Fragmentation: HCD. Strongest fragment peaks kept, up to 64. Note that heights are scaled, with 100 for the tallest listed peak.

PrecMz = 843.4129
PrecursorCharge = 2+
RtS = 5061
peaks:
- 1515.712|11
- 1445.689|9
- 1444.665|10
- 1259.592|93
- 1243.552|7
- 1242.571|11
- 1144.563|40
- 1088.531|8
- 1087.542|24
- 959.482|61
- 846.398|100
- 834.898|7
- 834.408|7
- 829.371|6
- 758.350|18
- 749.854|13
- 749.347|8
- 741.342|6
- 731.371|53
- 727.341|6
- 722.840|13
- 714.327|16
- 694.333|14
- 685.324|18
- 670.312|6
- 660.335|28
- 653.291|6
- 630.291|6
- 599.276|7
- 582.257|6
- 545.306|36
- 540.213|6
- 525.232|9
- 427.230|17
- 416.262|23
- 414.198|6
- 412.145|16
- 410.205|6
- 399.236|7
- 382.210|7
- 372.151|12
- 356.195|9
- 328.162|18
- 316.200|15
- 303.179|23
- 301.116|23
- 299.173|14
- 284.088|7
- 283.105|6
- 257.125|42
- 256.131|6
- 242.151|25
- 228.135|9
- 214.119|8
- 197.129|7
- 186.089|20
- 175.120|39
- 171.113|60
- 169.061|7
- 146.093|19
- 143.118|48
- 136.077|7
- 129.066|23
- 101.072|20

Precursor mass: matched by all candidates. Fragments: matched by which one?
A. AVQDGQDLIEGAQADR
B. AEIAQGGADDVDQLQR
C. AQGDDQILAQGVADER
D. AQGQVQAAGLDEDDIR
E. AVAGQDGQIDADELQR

Pick E, AVAGQDGQIDADELQR. Number of matched b and y ions: 9 for A, 3 for B, 3 for C, 2 for D and 21 for E.

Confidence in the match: 0.99
Assignments:
- 846.40: y7
- 1259.59: y11
- 959.48: y8
- 171.11: b2
- 731.37: y6
- 143.12: a2
- 257.13: internal-AGQ
- 1144.56: y10
- 175.12: y1
- 545.31: y4
- 660.34: y5
- 242.15: b3
- 1087.54: y9
- 416.26: y3
- 129.07: internal-AG
- 303.18: y2
- 301.12: internal-GQD
- 101.07: immonium Q
- 186.09: internal-GQ
- 685.32: y12-H2O^2+
- 427.23: b5
- 714.33: y13-NH3^2+
- 299.17: b4
- 694.33: y12^2+
- 722.84: y13^2+
- 749.85: y14-H2O^2+ M+1
- 372.15: internal-AGQD
- 1515.71: y14
- 1242.57: y11-NH3
- 1444.67: y13
- 525.23: b6-NH3
- 228.14: internal-VAG
- 356.20: internal-VAGQ
- 749.35: y14-H2O^2+
- 599.28: b7
- 834.41: parent-H2O^2+
- 399.24: y3-NH3
- 834.90: parent-NH3^2+
- 829.37: y7-NH3
- 410.21: b5-NH3
- 582.26: b7-NH3
- 414.20: internal-DGQI
- 727.34: b8